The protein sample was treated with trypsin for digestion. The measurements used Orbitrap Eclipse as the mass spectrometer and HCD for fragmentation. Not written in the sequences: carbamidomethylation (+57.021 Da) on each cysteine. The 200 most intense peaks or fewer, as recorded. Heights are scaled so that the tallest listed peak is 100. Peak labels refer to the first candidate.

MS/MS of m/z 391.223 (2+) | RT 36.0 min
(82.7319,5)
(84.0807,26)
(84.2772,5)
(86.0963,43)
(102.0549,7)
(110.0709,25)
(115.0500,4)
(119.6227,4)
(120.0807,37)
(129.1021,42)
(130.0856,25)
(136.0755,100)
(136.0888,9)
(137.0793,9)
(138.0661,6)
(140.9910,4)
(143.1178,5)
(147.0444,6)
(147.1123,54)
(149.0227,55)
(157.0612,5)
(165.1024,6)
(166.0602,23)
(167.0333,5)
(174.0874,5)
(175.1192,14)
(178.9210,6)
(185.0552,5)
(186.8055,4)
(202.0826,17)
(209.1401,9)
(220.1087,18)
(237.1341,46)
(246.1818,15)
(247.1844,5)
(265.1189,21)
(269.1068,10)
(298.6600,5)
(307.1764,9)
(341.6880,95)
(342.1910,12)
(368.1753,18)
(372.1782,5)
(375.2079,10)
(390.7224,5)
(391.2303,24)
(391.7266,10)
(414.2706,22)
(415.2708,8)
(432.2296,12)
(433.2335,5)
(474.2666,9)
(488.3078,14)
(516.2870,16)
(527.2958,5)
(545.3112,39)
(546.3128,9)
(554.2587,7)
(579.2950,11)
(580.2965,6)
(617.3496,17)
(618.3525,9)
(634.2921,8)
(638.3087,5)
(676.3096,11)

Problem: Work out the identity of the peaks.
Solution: 147.1123 = y1+ +K, 414.2706 = y4+ +PGL, 545.3112 = y5+ +M, 341.6880 = y6++ +H, 237.1341 = b2+ +VH, 368.1753 = b3+ +M, 129.1021 = y1-H2O+, 130.0856 = y1-NH3+, 209.1401 = a2+, 84.0807 = imm. K-NH3, 86.0963 = imm. L/I, 110.0709 = imm. H, 342.1910 = y6++ M+1, 415.2708 = y4+ M+1, 546.3128 = y5+ M+1

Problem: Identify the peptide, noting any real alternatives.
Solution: VHMPGLK
Estimated confidence: fairly high, 95%
Other contenders: -

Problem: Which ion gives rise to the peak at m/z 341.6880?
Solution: m/z 341.6880 represents y6++, namely the last 6 residues (HMPGLK), charge 2+.